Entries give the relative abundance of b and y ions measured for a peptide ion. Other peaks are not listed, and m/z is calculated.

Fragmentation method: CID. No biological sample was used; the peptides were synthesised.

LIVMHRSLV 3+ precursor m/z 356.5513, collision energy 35
421.239 100 <y(7)++>
477.781 52 <y(8)++>
227.175 14 <b(2)>
306.185 7 <y(5)++>
371.705 4 <y(6)++>
475.784 4 <b(8)++>
297.675 3 <b(5)++>
594.343 3 <b(5)>
611.362 3 <y(5)>
118.086 2 <y(1)>
318.202 2 <y(3)>
419.242 2 <b(7)++>
231.170 1 <y(2)>
474.303 1 <y(4)>

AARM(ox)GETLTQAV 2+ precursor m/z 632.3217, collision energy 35
573.782 100 <b(11)++>
538.264 40 <b(10)++>
846.414 21 <b(8)>
947.461 13 <b(9)>
418.230 7 <y(4)>
596.803 6 <y(11)++>
1075.520 6 <b(10)>
733.330 5 <b(7)>
299.183 4 <b(3)>
474.234 4 <b(9)++>
503.239 4 <b(5)>
317.182 3 <y(3)>
561.285 3 <y(10)++>
531.314 2 <y(5)>
423.711 1 <b(8)++>
446.218 1 <b(4)>

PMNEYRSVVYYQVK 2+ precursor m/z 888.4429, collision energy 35
1076.519 100 <b(9)>
765.856 75 <b(12)++>
1239.583 68 <b(10)>
700.366 41 <y(5)>
1402.646 40 <b(11)>
1530.705 36 <b(12)>
977.451 31 <b(8)>
701.827 25 <b(11)++>
815.390 25 <b(13)++>
537.303 24 <y(4)>
620.295 19 <b(10)++>
774.396 16 <y(12)++>
791.350 16 <b(6)>
799.435 16 <y(6)>
1629.773 16 <b(13)>
1304.700 14 <y(10)>
538.763 13 <b(9)++>
652.854 12 <y(10)++>
985.535 9 <y(8)>
472.186 8 <b(4)>
374.240 5 <y(3)>
635.249 5 <b(5)>
839.917 5 <y(13)++>
878.383 5 <b(7)>
343.143 4 <b(3)>
717.375 4 <y(11)++>
1141.636 4 <y(9)>
489.229 3 <b(8)++>
571.322 3 <y(9)++>
898.503 3 <y(7)>
1433.742 2 <y(11)>
1547.785 2 <y(12)>

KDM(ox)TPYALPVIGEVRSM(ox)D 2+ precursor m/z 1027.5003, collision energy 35
1118.551 100 <y(10)>
963.453 82 <y(17)++>
960.982 53 <b(17)++>
936.450 47 <b(8)>
1562.788 32 <y(14)>
765.897 29 <b(14)++>
809.346 24 <y(7)>
1231.635 21 <y(11)>
823.365 18 <b(7)>
922.430 15 <y(8)>
623.282 12 <y(5)>
781.898 12 <y(14)++>
905.939 12 <y(16)++>
1245.655 12 <b(11)>
1302.676 12 <b(12)>
1431.719 12 <b(13)>
559.779 9 <y(10)++>
752.328 9 <b(6)>
843.948 9 <b(15)++>
492.212 6 <b(4)>
524.213 6 <y(4)>
733.371 6 <y(13)++>
832.422 6 <y(15)++>
887.464 6 <b(16)++>
1132.571 6 <b(10)>
1663.836 6 <y(15)>
517.255 3 <b(9)++>
589.265 3 <b(5)>
651.840 3 <y(12)++>
716.363 3 <b(13)++>
1465.736 3 <y(13)>
1530.787 3 <b(14)>